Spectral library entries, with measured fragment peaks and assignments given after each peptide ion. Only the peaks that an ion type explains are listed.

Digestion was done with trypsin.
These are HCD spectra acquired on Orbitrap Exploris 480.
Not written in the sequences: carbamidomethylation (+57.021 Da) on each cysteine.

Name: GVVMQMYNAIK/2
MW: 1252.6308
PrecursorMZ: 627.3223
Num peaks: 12
129.102 100 a2+
130.086 18 y1-NH3+
136.076 49 immonium Y
147.113 34 y1+
157.097 28 b2+
256.166 26 b3+
462.233 11 internal YNAI
608.347 13 y5+
739.388 20 y6+
850.417 14 y7-NH3+
867.442 22 y7+
998.478 24 y8+
How sure: 99%